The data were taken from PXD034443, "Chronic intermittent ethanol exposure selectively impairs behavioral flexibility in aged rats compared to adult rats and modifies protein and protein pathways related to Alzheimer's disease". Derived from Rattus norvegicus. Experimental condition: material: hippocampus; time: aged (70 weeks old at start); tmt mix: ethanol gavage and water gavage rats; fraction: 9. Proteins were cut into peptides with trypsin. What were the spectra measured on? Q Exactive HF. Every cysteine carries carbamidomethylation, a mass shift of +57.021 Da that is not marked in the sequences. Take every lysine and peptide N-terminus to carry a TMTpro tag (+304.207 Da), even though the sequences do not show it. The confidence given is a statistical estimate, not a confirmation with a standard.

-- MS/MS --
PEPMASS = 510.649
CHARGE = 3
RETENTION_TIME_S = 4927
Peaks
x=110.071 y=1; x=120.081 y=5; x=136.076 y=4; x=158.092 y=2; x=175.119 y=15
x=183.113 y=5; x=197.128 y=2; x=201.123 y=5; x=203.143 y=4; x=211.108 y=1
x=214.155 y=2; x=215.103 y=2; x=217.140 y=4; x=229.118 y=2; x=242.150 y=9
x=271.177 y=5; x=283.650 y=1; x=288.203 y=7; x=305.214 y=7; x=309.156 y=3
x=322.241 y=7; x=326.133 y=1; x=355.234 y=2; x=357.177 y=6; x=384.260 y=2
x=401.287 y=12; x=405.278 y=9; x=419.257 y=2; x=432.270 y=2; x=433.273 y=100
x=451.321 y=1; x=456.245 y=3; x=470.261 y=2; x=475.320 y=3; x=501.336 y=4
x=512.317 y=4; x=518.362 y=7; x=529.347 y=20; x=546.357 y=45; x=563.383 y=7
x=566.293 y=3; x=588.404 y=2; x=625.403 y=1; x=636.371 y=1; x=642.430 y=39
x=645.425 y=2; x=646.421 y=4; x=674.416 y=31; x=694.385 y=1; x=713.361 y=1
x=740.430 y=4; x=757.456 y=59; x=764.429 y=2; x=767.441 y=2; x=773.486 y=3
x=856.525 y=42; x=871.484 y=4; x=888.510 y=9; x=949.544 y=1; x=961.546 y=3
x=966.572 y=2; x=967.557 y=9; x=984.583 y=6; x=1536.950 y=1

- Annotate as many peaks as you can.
  b1 433.273
y6 757.456
b2 546.357
y7 856.525
y5 642.430
b3 674.416
y4 529.347
y1 175.119
y3 401.287
y8-NH3 967.557
b5 888.510
LQ internal 242.150
a1 405.278
intact tag 305.214
a2 518.362
y2 288.203
y8 984.583
DLQ internal 357.177
DL-CO internal 201.123
y2-NH3 271.177
a3 646.421
b5-NH3 871.484
y6-NH3 740.430
y4-NH3 512.317
b4 773.486
LQVD internal 456.245
DL internal 229.118
DLQI internal 470.261
y1-NH3 158.092
y8-H2O 966.572
LQ-CO internal 214.155
VD internal 215.103
LQI internal 355.234
y3-NH3 384.260
y5-NH3 625.403

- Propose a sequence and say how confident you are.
  #1 QLQVDLQILR (prob. 99%)

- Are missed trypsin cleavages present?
  No missed sites.

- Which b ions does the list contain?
  b1, b2, b3, b4 and b5.

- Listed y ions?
  y1, y2, y3, y4, y5, y6, y7 and y8.